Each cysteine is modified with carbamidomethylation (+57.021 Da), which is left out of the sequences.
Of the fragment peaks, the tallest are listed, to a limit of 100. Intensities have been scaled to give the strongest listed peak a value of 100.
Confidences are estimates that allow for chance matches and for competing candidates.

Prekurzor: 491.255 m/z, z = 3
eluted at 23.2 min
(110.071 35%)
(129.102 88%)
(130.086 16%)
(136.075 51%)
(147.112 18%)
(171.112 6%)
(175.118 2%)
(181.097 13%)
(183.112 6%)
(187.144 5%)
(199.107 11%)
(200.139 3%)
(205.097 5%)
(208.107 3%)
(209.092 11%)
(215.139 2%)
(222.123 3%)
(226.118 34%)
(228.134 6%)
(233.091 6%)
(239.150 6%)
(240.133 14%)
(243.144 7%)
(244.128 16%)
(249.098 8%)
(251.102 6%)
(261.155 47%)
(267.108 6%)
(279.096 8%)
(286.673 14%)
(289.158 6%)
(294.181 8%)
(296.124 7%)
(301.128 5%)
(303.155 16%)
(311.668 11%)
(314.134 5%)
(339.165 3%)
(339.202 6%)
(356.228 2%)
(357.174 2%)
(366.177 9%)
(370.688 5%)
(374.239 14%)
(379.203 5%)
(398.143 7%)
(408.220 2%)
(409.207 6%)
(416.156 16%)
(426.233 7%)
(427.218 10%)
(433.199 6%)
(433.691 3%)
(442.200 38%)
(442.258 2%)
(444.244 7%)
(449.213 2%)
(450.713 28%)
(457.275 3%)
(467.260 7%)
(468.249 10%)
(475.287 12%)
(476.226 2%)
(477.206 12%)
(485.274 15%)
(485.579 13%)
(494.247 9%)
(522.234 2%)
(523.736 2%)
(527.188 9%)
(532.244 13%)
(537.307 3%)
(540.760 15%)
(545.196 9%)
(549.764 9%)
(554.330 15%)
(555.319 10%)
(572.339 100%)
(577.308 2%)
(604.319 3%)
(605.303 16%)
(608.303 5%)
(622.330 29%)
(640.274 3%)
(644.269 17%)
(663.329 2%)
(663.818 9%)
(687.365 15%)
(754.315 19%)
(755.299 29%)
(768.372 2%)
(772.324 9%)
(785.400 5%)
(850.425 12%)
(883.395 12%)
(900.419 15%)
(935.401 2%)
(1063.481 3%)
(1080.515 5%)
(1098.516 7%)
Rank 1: KQVEHYDPTINK
Estimated confidence: 99%
Also possible: none
Molecular formula: C65H102N18O21; Cleavages seen: 10 of 11; From protein: Ectoderm-neural cortex protein 1 (ENC1, O14682); Protein's organism: Homo sapiens
Fragment annotation:
immonium H: 110.071
y1-H2O: 129.102
y1-NH3: 130.086
immonium Y: 136.075
y1: 147.112
PT-CO internal: 171.112
PT-H2O internal: 181.097
TI-CO internal: 187.144
PT internal: 199.107
QV-CO internal: 200.139
TI internal: 215.139
QV internal: 228.134
b2-H2O: 239.150
b2-NH3: 240.133
y2-H2O: 243.144
y2-NH3: 244.128
EH-H2O internal: 249.098
YD-CO internal: 251.102
y2: 261.155
EH internal: 267.108
YD internal: 279.096
y5^2: 286.673
DPT-H2O internal: 296.124
HY internal: 301.128
b5-NH3^2: 303.155
b5^2: 311.668
DPT internal: 314.134
QVE-H2O internal: 339.165
b3-NH3: 339.202
b3: 356.228
QVE internal: 357.174
VEH internal: 366.177
y3: 374.239
HYD internal: 416.156
PTIN internal: 426.233
DPTI internal: 427.218
b7-NH3^2: 442.200
b7^2: 450.713
y4-H2O: 457.275
b4-H2O: 467.260
b4-NH3: 468.249
y4: 475.287
b4: 485.274
precursor-NH3^3: 485.579
y8^2: 494.247
b9-H2O^2: 540.760
EHYD internal: 545.196
b9^2: 549.764
y5-H2O: 554.330
y5: 572.339
b5-H2O: 604.319
b5-NH3: 605.303
y10^2: 608.303
b5: 622.330
b11^2: 663.329
y11-NH3^2: 663.818
y6: 687.365
b6-NH3: 768.372
b6: 785.400
y7: 850.425
b7-NH3: 883.395
b7: 900.419
b9-H2O: 1080.515
b9: 1098.516

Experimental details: Organism of origin: Homo sapiens. Spectra were acquired by HCD fragmentation.